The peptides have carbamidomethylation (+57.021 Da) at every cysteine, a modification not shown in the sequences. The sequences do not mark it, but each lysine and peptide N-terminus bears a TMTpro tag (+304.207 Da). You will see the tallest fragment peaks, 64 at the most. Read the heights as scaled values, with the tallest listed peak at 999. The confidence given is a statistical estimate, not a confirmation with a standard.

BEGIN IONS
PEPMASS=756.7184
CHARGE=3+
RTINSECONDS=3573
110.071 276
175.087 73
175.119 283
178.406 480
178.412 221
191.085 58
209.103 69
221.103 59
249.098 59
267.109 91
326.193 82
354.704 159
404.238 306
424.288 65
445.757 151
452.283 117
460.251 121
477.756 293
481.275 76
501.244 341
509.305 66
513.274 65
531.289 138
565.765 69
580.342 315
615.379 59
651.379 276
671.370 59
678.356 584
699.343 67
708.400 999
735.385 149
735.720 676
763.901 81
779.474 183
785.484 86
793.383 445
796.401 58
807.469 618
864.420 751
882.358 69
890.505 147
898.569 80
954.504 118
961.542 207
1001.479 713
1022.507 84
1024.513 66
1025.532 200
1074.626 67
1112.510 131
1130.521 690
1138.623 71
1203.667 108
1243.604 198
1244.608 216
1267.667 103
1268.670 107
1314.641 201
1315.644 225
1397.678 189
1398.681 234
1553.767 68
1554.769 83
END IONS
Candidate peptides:
1. FGAAGVM[Oxidation]AIEHADFAGVER	99%
Modifications: oxidation on M7
Formula: C94[13C]7H155N25[15N]2O30S
Precursor error: +0.2 ppm
Explained intensity: 75%
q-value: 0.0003
Protein: T-complex protein 1 subunit beta (CCT2, P78371)
Residues: 304-322
Precursor neutral mass: 2267.133 Da
Termini: one end was not made by the enzyme
Order not fixed by the main ion series: G16-E18
Ion assignments: b5 708.400, y8 864.420, y9 1001.479, y10 1130.521, b6 807.469, y6 678.356, y7 793.383, y9^2 501.244, b3 580.342, y1 175.119, b4 651.379, imm. H 110.071, y13-CH4SO 13C 1398.681, y12 13C 1315.644, y11 13C 1244.608, b8-CH4SO 961.542, y12 1314.641, b8 1025.532, y11 1243.604, y13-CH4SO 1397.678, a6 779.474, parent-CH4SO^3 735.385, b7-CH4SO 890.505, y5 531.289, y10-H2O 1112.510, y4 460.251, b7 954.504, b1 452.283, b10-CH4SO 1203.667, b10 13C 1268.670, b10 1267.667, int. EH 267.109, y15-CH4SO 13C 1554.769, b9 1138.623, y10^2 565.765, int. HA 209.103, y15-CH4SO 1553.767, b9-CH4SO 1074.626, b2 509.305, a1 424.288, y5-H2O 513.274, int. EH-H2O 249.098

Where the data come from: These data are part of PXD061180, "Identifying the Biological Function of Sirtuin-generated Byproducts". The material is from Homo sapiens. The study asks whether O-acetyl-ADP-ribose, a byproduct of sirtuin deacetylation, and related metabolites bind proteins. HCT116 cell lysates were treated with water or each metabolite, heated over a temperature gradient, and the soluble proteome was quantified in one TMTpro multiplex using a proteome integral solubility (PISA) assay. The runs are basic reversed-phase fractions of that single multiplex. Conditions of this sample: strain: HCT116; material: cell lysate; extract: soluble fraction after 48-58 °C heat gradient; multiplexed treatments: water control, O-acetyl-ADP-ribose, ADP-ribose, nicotinamide, NAD, AMP (1 mM each). Digestion of the proteins employed trypsin. The fragmentation method was HCD, and the measurements were made on Orbitrap Fusion Lumos.